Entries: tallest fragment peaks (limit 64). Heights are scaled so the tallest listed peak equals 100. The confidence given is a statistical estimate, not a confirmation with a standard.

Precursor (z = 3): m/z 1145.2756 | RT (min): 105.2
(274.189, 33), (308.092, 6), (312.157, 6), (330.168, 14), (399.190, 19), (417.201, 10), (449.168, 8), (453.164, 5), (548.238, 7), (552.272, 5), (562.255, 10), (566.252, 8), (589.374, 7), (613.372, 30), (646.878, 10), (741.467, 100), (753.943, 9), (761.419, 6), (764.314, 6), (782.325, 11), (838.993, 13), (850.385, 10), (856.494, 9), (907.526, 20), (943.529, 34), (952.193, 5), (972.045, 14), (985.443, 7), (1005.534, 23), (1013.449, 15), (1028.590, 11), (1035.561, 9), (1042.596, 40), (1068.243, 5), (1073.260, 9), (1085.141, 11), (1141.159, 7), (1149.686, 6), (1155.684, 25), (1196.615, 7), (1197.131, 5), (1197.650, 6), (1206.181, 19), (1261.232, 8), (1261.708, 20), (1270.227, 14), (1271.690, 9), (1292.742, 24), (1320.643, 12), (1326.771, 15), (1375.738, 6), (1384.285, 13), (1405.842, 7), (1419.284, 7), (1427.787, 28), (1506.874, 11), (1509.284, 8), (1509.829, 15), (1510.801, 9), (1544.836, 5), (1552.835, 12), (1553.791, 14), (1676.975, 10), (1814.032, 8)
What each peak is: y2 274.19; y5 613.37; y6 741.47; y7 856.49; y8 943.53; y9 1042.60; y10 1155.68; y11 1292.74; y11^2 646.88; y13 1506.87; y13^2 753.94; y15 1676.98; y15^2 838.99; y16 1814.03; y16^2 907.53; y17^2 972.05; y18^2 1028.59; y19^2 1085.14; y21^2 1206.18; y25^2 1427.79; y27^2 1552.84; y27^3 1035.56; y28^3 1073.26; b3 330.17; b4 417.20; b7 782.33; b21^2 1196.62; y22-NH3^2 1261.71; y25-NH3^2 1419.28; b3-H2O 312.16; b4-H2O 399.19; b5-H2O 562.26; b7-H2O 764.31; int. SYSD 453.16
Assignment: SELSYSDIQNQLLEHGITLHLVSDKPIEVR 0.99
Modifications: none | Chemical formula: C151H245N41O50 | Monoisotopic mass: 3432.7889 Da | Error: +4.7 ppm | Intensity explained: 69% | Observed mass: 3432.805 Da

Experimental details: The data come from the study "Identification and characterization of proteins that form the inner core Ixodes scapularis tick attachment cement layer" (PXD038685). Organisms in this study: Ixodes scapularis and Oryctolagus cuniculus. Conditions of this sample: extract: urea protein extract, trypsin digest. The protease used was trypsin. The measurements were made on Q Exactive HF.